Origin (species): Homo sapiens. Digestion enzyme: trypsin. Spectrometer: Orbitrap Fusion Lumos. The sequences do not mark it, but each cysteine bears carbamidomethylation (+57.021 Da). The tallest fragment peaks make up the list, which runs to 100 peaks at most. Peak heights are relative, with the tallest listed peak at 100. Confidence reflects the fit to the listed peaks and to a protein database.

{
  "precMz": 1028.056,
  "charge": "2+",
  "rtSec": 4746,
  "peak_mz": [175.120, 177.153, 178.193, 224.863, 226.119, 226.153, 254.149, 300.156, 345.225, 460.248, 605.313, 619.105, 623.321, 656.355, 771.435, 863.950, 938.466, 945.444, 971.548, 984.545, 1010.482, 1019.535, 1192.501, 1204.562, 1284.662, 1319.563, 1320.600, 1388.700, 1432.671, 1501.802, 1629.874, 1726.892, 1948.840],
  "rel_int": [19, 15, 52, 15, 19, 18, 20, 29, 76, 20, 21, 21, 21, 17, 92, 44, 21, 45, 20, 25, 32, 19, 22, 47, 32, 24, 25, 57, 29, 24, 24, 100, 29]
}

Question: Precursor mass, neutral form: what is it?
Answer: Evaluating 2 × (m/z − 1.00728) gives 2054.097 Da.

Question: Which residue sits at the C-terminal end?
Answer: R, that is, arginine.

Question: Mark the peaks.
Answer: 175.120 y1, 345.225 y3, 460.248 y4, 771.435 y7, 971.548 y9, 1388.700 y13, 1501.802 y14, 1629.874 y16, 1726.892 y17, 863.950 y17++, 984.545 y19++, 1284.662 b13, 1019.535 precursor-NH3++, 226.119 int. PGA, 226.153 int. KP

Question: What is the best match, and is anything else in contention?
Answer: SLKPGALSNSESIPTIDGLR
Assignment confidence: almost certain, 99%

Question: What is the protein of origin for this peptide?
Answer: STAM-binding protein (STAMBP, O95630), residues 236 to 255.

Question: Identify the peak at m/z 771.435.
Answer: m/z 771.435: y7, the last 7 residues (PTIDGLR), charge 1+.

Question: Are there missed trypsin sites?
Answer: None present.